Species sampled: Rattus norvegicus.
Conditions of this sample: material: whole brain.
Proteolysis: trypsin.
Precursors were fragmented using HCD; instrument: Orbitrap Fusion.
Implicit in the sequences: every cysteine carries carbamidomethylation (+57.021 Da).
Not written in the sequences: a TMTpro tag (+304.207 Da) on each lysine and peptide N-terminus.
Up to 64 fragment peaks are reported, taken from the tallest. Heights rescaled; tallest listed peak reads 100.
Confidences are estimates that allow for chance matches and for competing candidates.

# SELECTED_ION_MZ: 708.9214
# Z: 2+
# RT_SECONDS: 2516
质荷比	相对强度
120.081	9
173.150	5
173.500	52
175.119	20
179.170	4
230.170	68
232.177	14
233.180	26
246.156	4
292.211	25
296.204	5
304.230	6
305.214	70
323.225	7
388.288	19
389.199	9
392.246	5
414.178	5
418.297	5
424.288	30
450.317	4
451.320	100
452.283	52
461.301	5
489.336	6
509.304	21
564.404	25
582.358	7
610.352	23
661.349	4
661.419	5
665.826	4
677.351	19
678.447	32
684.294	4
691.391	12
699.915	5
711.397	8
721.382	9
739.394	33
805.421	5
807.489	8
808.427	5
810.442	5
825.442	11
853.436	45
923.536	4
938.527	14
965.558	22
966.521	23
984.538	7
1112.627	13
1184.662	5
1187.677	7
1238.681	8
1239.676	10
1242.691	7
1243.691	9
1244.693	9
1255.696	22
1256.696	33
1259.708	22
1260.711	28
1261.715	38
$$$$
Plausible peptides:
#1 FGTENIK (confidence 0.80)
#2 FGTENLK (confidence 0.20)
The I/L forms fit the peaks equally well.
Peak identities under the best match: 451.32 = y1, 564.40 = y2, 678.45 = y3, 807.49 = y4, 965.56 = y6, 452.28 = b1, 509.30 = b2, 610.35 = b3, 739.39 = b4, 853.44 = b5, 966.52 = b6, 661.42 = y3-NH3, 721.38 = b4-H2O, 424.29 = a1, 582.36 = a3, 711.40 = a4, 825.44 = a5, 938.53 = a6, 699.92 = precursor-H2O 2+, 120.08 = immonium F, 305.21 = whole tag